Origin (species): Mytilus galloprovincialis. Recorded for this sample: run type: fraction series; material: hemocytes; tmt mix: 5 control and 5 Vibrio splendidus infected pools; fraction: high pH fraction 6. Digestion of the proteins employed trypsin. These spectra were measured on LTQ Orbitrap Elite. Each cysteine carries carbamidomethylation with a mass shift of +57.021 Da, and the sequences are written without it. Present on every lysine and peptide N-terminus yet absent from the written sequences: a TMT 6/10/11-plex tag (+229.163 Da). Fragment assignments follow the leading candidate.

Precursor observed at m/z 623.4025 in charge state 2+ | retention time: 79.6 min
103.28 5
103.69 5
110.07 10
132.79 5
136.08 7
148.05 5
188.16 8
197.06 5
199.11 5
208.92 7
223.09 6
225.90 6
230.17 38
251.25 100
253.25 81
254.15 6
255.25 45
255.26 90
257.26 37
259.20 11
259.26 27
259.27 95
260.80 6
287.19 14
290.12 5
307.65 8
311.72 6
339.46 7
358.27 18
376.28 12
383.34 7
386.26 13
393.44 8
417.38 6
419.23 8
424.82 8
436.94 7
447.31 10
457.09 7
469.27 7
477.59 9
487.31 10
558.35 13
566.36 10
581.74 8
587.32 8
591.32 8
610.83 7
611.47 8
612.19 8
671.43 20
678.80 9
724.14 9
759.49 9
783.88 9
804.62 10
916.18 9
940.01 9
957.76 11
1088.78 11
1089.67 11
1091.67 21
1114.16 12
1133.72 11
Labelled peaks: 230.17 (cleaved tag) | 259.20 (a1) | 287.19 (b1) | 358.27 (a2) | 376.28 (y1) | 386.26 (b2) | 447.31 (y2) | 487.31 (b3) | 558.35 (b4) | 671.43 (b5) | 759.49 (y5)
Peptide: GVTALQAK, probability 90%
Elemental formula: C50[13C]8H102N12[15N]2O15; Monoisotopic mass: 1244.7858 Da; Precursor mass error: +3.7 ppm; Intensity explained: 17%; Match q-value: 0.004; Source protein: WW domain-binding protein 11 (MGAL_10B027018, A0A8B6D1K9); Residues: 286-293; Residues the ladder does not order: none